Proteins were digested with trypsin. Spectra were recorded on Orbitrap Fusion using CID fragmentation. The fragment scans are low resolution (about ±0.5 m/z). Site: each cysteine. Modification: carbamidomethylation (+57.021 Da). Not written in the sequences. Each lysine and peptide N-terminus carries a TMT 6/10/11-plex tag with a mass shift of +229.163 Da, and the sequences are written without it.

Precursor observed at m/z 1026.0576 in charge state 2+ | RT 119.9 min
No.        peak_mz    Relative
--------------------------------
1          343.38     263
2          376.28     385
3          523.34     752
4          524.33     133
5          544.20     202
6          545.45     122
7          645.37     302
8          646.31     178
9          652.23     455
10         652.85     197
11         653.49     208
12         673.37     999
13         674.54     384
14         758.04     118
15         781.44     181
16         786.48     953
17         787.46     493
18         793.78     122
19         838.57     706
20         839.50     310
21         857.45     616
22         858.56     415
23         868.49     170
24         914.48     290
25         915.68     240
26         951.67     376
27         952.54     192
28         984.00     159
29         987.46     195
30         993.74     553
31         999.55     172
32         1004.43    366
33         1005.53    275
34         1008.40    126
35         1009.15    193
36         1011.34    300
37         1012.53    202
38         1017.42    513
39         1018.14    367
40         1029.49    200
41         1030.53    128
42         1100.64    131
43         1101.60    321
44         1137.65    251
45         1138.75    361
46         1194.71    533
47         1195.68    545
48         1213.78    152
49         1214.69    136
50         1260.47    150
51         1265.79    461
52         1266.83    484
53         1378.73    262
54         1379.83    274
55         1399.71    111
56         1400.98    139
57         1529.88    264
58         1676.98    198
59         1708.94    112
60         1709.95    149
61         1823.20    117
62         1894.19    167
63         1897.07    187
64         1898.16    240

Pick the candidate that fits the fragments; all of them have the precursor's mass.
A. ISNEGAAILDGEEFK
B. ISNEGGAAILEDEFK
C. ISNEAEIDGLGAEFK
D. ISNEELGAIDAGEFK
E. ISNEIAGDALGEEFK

Option E. For the b and y ions, the match counts are 12 for A, 12 for B, 10 for C, 11 for D and 21 for E.

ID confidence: almost certain
Peaks accounted for:
b1 343.38
y1 376.28
y2 523.34
y2 isotope 524.33
b3 544.20
a4 645.37
y3 652.23
b4 673.37
b4 isotope 674.54
y4 781.44
b5 786.48
b5 isotope 787.46
y5 838.57
y5 isotope 839.50
b6 857.45
b6 isotope 858.56
b7 914.48
y6 951.67
y6 isotope 952.54
precursor-18^2+ 1017.42
b8 1029.49
b8 isotope 1030.53
b9 1100.64
y8 1137.65
y9 1194.71
b10-18 1195.68
b10 1213.78
b10 isotope 1214.69
y10 1265.79
y11 1378.73
y11 isotope 1379.83
b12 1399.71
y14 1708.94